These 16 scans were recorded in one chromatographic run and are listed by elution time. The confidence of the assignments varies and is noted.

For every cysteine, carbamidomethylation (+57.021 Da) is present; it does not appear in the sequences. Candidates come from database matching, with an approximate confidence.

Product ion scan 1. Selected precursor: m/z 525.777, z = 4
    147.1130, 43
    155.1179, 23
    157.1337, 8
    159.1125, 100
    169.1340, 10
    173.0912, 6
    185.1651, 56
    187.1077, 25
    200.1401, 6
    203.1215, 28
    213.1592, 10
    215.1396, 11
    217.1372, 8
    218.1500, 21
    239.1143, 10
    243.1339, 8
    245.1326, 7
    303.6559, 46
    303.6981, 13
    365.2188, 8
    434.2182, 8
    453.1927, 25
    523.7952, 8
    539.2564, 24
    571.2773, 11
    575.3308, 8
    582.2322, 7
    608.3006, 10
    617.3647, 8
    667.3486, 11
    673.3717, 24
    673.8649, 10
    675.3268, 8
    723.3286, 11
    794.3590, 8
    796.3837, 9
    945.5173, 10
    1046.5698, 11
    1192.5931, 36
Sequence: LVIMVTHNPDLAEKYSNR [0.90]
Intensity explained: 21% | Bonds covered: 5 of 17
What each peak is: {"185.1651": "a2", "213.1592": "b2", "434.2182": "y7²⁺", "539.2564": "y4", "667.3486": "y5", "1192.5931": "y10"}

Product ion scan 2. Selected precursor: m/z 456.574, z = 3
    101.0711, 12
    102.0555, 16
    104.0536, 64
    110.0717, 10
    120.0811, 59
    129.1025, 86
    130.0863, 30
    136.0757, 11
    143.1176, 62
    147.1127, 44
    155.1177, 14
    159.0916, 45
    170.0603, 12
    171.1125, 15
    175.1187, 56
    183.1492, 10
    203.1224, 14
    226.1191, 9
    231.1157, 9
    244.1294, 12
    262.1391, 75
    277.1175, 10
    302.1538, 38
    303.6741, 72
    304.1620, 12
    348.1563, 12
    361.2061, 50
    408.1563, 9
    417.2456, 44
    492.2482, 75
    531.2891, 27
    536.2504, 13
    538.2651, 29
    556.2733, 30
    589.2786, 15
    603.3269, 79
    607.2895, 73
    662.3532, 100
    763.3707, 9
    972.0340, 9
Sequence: KMFEAVGLMVDK [0.99]
Intensity explained: 64% | Bonds covered: 7 of 11
What each peak is: {"102.0555": "imm. E", "104.0536": "imm. M", "120.0811": "imm. F", "129.1025": "y1-H2O", "130.0863": "y1-NH3", "143.1176": "internal-AV-CO", "147.1127": "y1", "171.1125": "internal-AV", "203.1224": "internal-MV-CO", "231.1157": "internal-MV", "244.1294": "y2-H2O", "262.1391": "y2", "277.1175": "internal-FE", "302.1538": "internal-GLM", "348.1563": "internal-FEA", "361.2061": "y3", "408.1563": "internal-MFE", "492.2482": "y4", "536.2504": "b4", "589.2786": "b5-H2O", "607.2895": "b5", "662.3532": "y6"}

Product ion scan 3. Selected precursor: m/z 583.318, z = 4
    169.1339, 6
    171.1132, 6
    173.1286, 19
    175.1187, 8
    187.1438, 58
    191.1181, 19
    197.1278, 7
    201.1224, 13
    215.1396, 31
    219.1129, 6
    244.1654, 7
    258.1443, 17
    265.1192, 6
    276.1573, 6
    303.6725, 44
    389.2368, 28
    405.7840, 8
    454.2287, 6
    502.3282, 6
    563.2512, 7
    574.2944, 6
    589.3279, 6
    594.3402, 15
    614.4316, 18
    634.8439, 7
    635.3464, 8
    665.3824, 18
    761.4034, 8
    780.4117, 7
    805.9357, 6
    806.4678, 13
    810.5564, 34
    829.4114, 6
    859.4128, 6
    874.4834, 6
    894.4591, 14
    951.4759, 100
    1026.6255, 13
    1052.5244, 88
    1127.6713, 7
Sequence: KEIAFSNSYYTSEPVLVVRK [0.90]
Intensity explained: 15% | Bonds covered: 6 of 19
What each peak is: {"258.1443": "b2", "405.7840": "y7²⁺", "589.3279": "b5", "614.4316": "y5", "810.5564": "y7", "1026.6255": "y9", "1127.6713": "y10"}

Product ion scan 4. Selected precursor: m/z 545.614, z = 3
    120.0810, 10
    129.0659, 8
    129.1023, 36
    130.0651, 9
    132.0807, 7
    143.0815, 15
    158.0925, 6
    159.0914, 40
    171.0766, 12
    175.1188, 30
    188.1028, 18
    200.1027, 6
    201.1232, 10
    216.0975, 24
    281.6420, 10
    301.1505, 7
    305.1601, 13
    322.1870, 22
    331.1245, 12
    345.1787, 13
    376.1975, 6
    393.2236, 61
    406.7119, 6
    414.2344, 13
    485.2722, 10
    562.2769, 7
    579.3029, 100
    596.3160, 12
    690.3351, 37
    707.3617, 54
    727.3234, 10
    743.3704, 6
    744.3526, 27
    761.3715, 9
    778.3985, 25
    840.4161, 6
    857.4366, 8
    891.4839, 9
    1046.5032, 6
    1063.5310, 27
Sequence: NTDIKGDIAQWAFR [0.99]
Intensity explained: 82% | Bonds covered: 11 of 13
What each peak is: {"120.0810": "imm. F", "158.0925": "y1-NH3", "159.0914": "imm. W", "175.1188": "y1", "188.1028": "a2", "200.1027": "internal-AQ", "216.0975": "b2", "281.6420": "y4-NH3²⁺", "301.1505": "internal-KGD", "305.1601": "y2-NH3", "322.1870": "y2", "331.1245": "b3", "376.1975": "y3-NH3", "393.2236": "y3", "414.2344": "internal-DIKG", "562.2769": "y4-NH3", "579.3029": "y4", "596.3160": "y10²⁺", "690.3351": "y5-NH3", "707.3617": "y5", "727.3234": "b7-NH3", "744.3526": "b7", "761.3715": "y6-NH3", "778.3985": "y6", "840.4161": "b8-NH3", "857.4366": "b8", "891.4839": "y7", "1046.5032": "y9-NH3", "1063.5310": "y9"}

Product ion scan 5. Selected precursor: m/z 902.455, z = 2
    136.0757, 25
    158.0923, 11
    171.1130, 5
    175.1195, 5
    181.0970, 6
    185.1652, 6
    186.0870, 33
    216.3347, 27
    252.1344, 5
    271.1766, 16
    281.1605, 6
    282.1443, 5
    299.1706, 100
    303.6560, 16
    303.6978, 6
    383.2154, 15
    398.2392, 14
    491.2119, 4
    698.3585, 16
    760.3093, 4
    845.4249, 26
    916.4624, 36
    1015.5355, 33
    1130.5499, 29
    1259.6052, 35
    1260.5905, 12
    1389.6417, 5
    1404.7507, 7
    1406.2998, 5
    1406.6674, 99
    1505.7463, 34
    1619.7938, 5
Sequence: NALVFEDVAFSVEHAR [0.99]
Intensity explained: 81% | Bonds covered: 11 of 15
What each peak is: {"158.0923": "a2", "171.1130": "internal-VA", "175.1195": "y1", "186.0870": "b2", "271.1766": "a3", "281.1605": "b3-H2O", "282.1443": "b3-NH3", "299.1706": "b3", "383.2154": "y3", "398.2392": "b4", "491.2119": "internal-VFED", "698.3585": "y6", "845.4249": "y7", "916.4624": "y8", "1015.5355": "y9", "1130.5499": "y10", "1259.6052": "y11", "1389.6417": "y12-NH3", "1406.6674": "y12", "1505.7463": "y13"}

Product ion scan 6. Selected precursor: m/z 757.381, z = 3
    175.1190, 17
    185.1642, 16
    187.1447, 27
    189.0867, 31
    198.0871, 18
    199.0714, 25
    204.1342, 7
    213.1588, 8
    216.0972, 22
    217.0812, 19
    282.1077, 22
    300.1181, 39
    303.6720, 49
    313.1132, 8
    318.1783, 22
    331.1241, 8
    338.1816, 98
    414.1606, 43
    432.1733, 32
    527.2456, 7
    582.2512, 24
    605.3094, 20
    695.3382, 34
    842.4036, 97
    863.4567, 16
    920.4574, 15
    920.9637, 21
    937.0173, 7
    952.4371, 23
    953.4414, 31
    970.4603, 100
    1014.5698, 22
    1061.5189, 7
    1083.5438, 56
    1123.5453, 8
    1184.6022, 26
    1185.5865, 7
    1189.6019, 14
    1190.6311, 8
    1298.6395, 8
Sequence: DTTIDGLDIHKDDILGMVNGK [0.90]
Intensity explained: 21% | Bonds covered: 7 of 20
What each peak is: {"189.0867": "a2", "199.0714": "b2-H2O", "204.1342": "y2", "217.0812": "b2", "300.1181": "b3-H2O", "318.1783": "y3", "605.3094": "y6", "920.4574": "y17²⁺", "920.9637": "y17²⁺ M+1", "1061.5189": "y10", "1189.6019": "y11"}
Probable second peptide in the scan: DTNTLQFIEDYR/2 at m/z 757.86, with y1 175.1190, b3 331.1241, y2 338.1816, b4 432.1733, y4 582.2512, y5 695.3382, y6 842.4036, y7 970.4603, y8 1083.5438, y10 1298.6395

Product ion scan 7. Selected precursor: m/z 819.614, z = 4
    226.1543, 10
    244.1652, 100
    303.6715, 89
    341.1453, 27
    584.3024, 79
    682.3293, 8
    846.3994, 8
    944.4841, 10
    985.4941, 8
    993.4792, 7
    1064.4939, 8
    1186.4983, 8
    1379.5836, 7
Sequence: FGINGSGMHCNMSLFGSDGKNAFFDPQDPK [0.60]
What each peak is: {"226.1543": "y2-H2O", "244.1652": "y2", "341.1453": "internal-DPQ", "584.3024": "y5", "682.3293": "y12²⁺", "846.3994": "y7", "993.4792": "y8", "1064.4939": "y9"}

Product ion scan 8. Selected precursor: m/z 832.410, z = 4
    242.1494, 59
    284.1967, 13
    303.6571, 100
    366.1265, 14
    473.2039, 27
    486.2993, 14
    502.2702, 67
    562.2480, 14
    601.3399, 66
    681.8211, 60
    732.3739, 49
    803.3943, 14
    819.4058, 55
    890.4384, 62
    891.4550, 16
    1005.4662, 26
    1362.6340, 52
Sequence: IQSYDLTILEDNKHFFPPYDASMVVNNR [0.90]
Intensity explained: 74% | Bonds covered: 8 of 27
What each peak is: {"242.1494": "b2", "366.1265": "internal-SYD", "502.2702": "y4", "601.3399": "y5", "681.8211": "y12²⁺", "732.3739": "y6", "803.3943": "b7-H2O", "819.4058": "y7", "890.4384": "y8", "1005.4662": "y9", "1362.6340": "y12"}

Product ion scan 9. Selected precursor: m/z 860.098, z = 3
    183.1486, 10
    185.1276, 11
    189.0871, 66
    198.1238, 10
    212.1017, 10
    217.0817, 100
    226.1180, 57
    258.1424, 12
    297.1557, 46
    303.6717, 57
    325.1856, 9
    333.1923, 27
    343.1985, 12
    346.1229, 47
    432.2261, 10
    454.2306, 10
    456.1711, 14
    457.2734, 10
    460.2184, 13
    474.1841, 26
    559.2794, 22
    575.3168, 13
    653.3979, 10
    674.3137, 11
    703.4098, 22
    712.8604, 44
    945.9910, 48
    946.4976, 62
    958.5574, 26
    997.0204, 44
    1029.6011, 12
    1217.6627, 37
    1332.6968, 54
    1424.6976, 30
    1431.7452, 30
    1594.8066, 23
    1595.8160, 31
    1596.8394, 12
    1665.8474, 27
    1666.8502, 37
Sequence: SEEAGITPQAYVDGMAVGVKELWK [0.99]
Intensity explained: 75% | Bonds covered: 14 of 23
What each peak is: {"189.0871": "a2", "198.1238": "internal-PQ-CO", "217.0817": "b2", "226.1180": "internal-PQ", "258.1424": "internal-KE", "297.1557": "internal-PQA", "333.1923": "y2", "343.1985": "y5-H2O²⁺", "346.1229": "b3", "456.1711": "b5-H2O", "460.2184": "internal-PQAY", "474.1841": "b5", "575.3168": "y4", "674.3137": "internal-PQAYVD", "703.4098": "y5", "945.9910": "y17²⁺", "946.4976": "y17²⁺ M+1", "958.5574": "y8", "1029.6011": "y9", "1217.6627": "y11", "1332.6968": "y12", "1431.7452": "y13", "1594.8066": "y14", "1595.8160": "y14 M+1", "1665.8474": "y15", "1666.8502": "y15 M+1"}

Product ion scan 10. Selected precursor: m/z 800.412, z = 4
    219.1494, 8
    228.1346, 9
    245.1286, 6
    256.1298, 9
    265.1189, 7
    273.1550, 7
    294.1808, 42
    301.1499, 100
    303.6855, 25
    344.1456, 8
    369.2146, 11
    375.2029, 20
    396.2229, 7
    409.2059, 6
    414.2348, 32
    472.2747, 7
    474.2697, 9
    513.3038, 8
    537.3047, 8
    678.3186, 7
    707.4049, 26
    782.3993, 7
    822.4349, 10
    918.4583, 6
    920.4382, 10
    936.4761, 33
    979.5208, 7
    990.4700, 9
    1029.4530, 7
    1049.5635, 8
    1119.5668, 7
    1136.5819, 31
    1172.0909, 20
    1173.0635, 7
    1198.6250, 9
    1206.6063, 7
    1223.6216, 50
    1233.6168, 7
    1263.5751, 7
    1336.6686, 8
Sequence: SNVLVLDDPTNHLDLESISSLNDGLKDFK [0.90]
Intensity explained: 71% | Bonds covered: 13 of 28
What each peak is: {"228.1346": "internal-LN", "273.1550": "a3", "294.1808": "y2", "301.1499": "b3", "344.1456": "internal-LDD", "396.2229": "b4-H2O", "409.2059": "y3", "414.2348": "b4", "513.3038": "b5", "537.3047": "y4", "678.3186": "internal-PTNHLD", "707.4049": "y6", "822.4349": "y7", "918.4583": "y8-H2O", "936.4761": "y8", "1049.5635": "y9", "1119.5668": "y10-NH3", "1136.5819": "y10", "1172.0909": "y21²⁺", "1206.6063": "y11-NH3", "1223.6216": "y11"}

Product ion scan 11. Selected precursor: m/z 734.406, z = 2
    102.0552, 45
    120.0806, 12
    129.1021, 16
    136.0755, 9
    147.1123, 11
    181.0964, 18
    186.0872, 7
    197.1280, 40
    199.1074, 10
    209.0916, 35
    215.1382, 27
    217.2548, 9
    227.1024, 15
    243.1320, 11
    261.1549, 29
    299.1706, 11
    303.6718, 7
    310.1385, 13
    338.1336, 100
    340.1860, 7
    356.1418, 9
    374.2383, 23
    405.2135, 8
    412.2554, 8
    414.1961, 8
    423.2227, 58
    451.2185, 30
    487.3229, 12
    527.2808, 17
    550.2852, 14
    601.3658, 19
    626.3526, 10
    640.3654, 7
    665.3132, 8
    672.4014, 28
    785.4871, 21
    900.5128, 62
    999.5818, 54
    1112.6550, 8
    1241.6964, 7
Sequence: EPEIVDLANLLNK [0.99]
Intensity explained: 75% | Bonds covered: 11 of 12
What each peak is: {"102.0552": "a1", "129.1021": "y1-H2O", "147.1123": "y1", "186.0872": "internal-AN", "199.1074": "a2", "209.0916": "b2-H2O", "215.1382": "internal-EI-CO", "227.1024": "b2", "243.1320": "internal-EI", "261.1549": "y2", "299.1706": "internal-LAN", "338.1336": "b3-H2O", "340.1860": "internal-PEI", "356.1418": "b3", "374.2383": "y3", "412.2554": "internal-LANL", "414.1961": "internal-DLAN", "451.2185": "b4-H2O", "487.3229": "y4", "550.2852": "b5-H2O", "601.3658": "y5", "665.3132": "b6-H2O", "672.4014": "y6", "785.4871": "y7", "900.5128": "y8", "999.5818": "y9", "1112.6550": "y10", "1241.6964": "y11"}

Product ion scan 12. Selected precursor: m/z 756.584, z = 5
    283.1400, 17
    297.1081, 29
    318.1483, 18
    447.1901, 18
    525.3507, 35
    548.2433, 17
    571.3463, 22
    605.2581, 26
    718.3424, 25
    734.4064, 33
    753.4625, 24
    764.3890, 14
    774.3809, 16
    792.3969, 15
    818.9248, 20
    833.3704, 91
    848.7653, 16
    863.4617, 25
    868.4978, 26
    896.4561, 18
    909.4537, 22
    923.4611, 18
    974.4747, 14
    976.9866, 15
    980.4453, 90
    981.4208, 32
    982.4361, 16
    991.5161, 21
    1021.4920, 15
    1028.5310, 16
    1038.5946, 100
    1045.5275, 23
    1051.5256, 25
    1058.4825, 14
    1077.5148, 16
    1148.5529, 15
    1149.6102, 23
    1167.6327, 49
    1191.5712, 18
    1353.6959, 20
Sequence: AM(ox)VETGIDFLAAGIGNIHGPYPANWEGLDLDHLKK [0.90]
Intensity explained: 59% | Bonds covered: 16 of 34
What each peak is: {"283.1400": "internal-PAN", "318.1483": "b3", "447.1901": "b4", "525.3507": "y4", "548.2433": "b5", "605.2581": "b6", "718.3424": "b7", "753.4625": "y6", "833.3704": "b8", "848.7653": "y23³⁺", "868.4978": "y7", "976.9866": "y17²⁺", "980.4453": "b9", "1038.5946": "y9", "1045.5275": "y18²⁺", "1149.6102": "y10-H2O", "1167.6327": "y10", "1353.6959": "y11"}

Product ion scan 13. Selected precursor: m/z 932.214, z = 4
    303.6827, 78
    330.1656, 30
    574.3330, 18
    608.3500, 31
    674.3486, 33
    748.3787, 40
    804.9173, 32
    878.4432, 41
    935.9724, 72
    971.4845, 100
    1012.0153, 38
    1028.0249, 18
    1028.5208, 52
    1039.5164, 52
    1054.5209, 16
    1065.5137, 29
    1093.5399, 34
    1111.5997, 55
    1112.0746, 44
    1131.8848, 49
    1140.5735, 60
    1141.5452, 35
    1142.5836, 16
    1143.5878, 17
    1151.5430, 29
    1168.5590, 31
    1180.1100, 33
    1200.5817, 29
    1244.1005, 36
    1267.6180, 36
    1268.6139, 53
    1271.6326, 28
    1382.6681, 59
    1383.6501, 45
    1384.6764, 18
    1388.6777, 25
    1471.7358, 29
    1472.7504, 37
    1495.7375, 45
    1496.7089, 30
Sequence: GTSPIAFQQYFSSEQLADFLLNQTGSTADRYAAK [0.90]
Intensity explained: 43% | Bonds covered: 13 of 33
What each peak is: {"608.3500": "y5", "674.3486": "b7", "748.3787": "y14²⁺", "804.9173": "y15²⁺", "878.4432": "y16²⁺", "935.9724": "y17²⁺", "971.4845": "y18²⁺", "1028.0249": "y19²⁺", "1039.5164": "y10", "1093.5399": "b10", "1140.5735": "y11", "1268.6139": "y12", "1382.6681": "y13", "1495.7375": "y14"}

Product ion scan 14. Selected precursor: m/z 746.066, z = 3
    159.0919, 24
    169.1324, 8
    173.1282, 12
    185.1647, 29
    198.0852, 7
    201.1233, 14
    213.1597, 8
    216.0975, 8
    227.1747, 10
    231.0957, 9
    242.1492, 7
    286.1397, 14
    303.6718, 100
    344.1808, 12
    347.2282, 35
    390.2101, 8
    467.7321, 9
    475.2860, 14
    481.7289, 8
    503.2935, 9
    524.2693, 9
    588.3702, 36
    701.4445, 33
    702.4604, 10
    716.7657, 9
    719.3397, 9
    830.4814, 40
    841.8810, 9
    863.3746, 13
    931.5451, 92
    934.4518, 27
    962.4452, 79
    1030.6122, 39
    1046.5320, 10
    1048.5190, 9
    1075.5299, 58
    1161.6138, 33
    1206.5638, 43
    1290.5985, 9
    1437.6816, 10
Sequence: AWDNRYGVLMVTELLQSLK [0.99]
Intensity explained: 63% | Bonds covered: 8 of 18
What each peak is: {"159.0919": "imm. W", "173.1282": "internal-VT-CO", "185.1647": "internal-VL-CO", "198.0852": "internal-QS-H2O", "201.1233": "internal-VT", "213.1597": "internal-VL", "216.0975": "internal-QS", "227.1747": "internal-LL", "231.0957": "internal-TE", "242.1492": "internal-LQ", "344.1808": "internal-TEL", "347.2282": "y3", "475.2860": "y4", "481.7289": "b8²⁺", "588.3702": "y5", "863.3746": "b7", "931.5451": "y8", "934.4518": "a8", "962.4452": "b8", "1030.6122": "y9", "1075.5299": "b9", "1206.5638": "b10"}

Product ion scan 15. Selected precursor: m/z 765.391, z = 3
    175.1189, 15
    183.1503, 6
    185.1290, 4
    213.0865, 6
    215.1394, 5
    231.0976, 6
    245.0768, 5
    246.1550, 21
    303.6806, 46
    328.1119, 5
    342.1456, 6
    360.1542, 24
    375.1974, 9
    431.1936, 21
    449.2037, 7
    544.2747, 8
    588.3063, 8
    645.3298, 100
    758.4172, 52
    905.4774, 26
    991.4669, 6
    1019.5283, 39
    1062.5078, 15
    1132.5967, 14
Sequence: ETFALLAADETLNFIGNVEAR [0.99]
Intensity explained: 81% | Bonds covered: 11 of 20
What each peak is: {"175.1189": "y1", "185.1290": "internal-AL", "213.0865": "b2-H2O", "215.1394": "internal-TL", "231.0976": "b2", "245.0768": "internal-DE", "246.1550": "y2", "360.1542": "b3-H2O", "375.1974": "y3", "431.1936": "b4-H2O", "449.2037": "b4", "544.2747": "b5-H2O", "588.3063": "y5", "645.3298": "y6", "758.4172": "y7", "905.4774": "y8", "1019.5283": "y9", "1132.5967": "y10"}

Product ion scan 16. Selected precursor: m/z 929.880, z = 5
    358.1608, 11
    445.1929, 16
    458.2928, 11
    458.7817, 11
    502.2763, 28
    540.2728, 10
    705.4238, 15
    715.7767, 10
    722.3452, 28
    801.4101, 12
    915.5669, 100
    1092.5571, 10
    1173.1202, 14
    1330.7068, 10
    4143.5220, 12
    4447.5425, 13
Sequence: SIDEIVPLTDLFFEEFPELSKEEKEFMTGETVPIVLQAFK [0.60]
What each peak is: {"358.1608": "internal-IDE", "445.1929": "b4", "458.2928": "y8²⁺", "540.2728": "b5-H2O", "705.4238": "y6", "915.5669": "y8"}

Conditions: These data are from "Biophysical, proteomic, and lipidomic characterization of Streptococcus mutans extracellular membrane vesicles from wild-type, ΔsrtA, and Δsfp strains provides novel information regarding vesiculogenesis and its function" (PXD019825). Sample source (organism): Streptococcus mutans serotype C. Recorded for this sample: material: cytoplasmic membrane; medium: Terleckyj defined medium; genotype: wild type. The digest was prepared with trypsin. Mass spectrometer used: Q Exactive HF.